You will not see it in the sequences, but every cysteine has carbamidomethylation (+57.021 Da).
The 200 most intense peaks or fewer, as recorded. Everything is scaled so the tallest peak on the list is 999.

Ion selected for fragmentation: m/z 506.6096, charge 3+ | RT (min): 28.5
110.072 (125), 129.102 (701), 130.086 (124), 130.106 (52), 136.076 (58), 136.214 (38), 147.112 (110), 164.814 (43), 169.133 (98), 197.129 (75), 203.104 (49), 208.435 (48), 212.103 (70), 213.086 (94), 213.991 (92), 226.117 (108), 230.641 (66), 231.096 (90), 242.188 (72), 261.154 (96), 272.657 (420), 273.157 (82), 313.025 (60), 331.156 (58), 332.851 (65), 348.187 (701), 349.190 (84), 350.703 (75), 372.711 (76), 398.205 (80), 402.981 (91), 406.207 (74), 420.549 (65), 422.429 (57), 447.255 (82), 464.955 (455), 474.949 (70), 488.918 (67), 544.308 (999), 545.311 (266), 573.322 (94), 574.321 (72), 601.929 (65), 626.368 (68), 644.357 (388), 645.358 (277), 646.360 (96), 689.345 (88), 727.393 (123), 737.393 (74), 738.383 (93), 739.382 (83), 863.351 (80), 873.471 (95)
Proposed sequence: KLTTEATQTPVSNK
Conf.: very strong, 99%
Next best: none close
Elemental formula: C64H112N18O24
Calculated mass: 1516.8097 Da
Explained intensity: 70%
Protein: Nucleolar and spindle-associated protein 1 (NUSAP1, Q9BXS6)
Residues: 341-354
Species: Homo sapiens
Residues the ladder does not order: K1-L2, T3-E5, T7-Q8
Marked peaks:
mz,ion
129.102,y1-H2O
130.086,y1-NH3
130.106,y1-H2O isotope
147.112,y1
169.133,internal PV-CO
197.129,internal PV
203.104,internal TT
213.086,internal TE-H2O
231.096,internal TE
242.188,b2
261.154,y2
272.657,y5(2+)
273.157,y5(2+) isotope
331.156,y3-NH3
348.187,y3
349.190,y3 isotope
398.205,internal PVSN
447.255,y4
544.308,y5
545.311,y5 isotope
573.322,b5
574.321,b5 isotope
644.357,b6
645.358,b6 isotope
646.360,b6 2nd isotope
727.393,b7-H2O
873.471,b8

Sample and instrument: Sample source (organism): Homo sapiens. Peptide fragmentation: HCD.